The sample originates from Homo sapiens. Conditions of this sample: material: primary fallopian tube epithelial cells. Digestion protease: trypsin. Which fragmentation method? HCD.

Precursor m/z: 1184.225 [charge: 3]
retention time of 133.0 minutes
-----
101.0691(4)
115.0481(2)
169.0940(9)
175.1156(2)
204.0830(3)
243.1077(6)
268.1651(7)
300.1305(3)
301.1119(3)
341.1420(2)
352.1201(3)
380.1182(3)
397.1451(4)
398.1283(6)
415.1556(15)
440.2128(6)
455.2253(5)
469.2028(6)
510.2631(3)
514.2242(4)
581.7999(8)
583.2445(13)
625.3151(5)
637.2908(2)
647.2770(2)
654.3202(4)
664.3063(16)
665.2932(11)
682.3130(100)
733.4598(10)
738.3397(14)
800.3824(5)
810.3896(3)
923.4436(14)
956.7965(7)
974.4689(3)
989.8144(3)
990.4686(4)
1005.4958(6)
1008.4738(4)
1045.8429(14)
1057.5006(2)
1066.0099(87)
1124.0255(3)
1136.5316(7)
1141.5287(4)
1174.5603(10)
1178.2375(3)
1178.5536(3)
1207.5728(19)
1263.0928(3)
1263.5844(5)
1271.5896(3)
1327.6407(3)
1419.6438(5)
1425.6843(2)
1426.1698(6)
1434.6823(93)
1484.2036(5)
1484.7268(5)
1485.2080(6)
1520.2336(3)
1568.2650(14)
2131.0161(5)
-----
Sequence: GGQGDPAVPTQQPADPSTPEQQNSPSGSEQFVRR isolated at M+1
Conf.: fairly confident, 90%
Also possible: n/a
Formula: C147H229N47O56; Calculated monoisotopic mass: 3548.6516 Da; Protein: Zinc finger protein 185 (ZNF185, O15231); Neutral mass: 3549.653 Da (M+1 peak); Order not fixed by the main ion series: P6-A7, P9-Q11, P13-D15, P16-T18, P19-E20, Q21-N23, P25-R33
Labelled peaks: b8 (682.3130), y26 2+ (1434.6823), y19 2+ (1066.0099), y22 2+ (1207.5728), b8-H2O (664.3063), b5 (415.1556), y29 2+ (1568.2650), y16 2+ (923.4436), b7 (583.2445), b8-NH3 (665.2932), y10 2+ (581.7999), b12 (1136.5316), internal PAV (268.1651), y26-NH3 2+ (1426.1698), b3 (243.1077), b5-NH3 (398.1283), b15 (1419.6438), y19 (2131.0161), y27 2+ (1484.2036), y23-NH3 2+ isotope (1263.5844), y11 2+ (625.3151), internal PTQQ (455.2253), b11 (1008.4738), b5-H2O (397.1451), imm(Q) (101.0691), a8 (654.3202), b11-H2O (990.4686), y23 2+ (1271.5896), y14 2+ (810.3896), internal QGD (301.1119), b4 (300.1305), y23-NH3 2+ (1263.0928), internal GDPA (341.1420), y1 (175.1156), y26-H2O 2+ (1425.6843), y19-NH3 2+ (1057.5006), b2 (115.0481)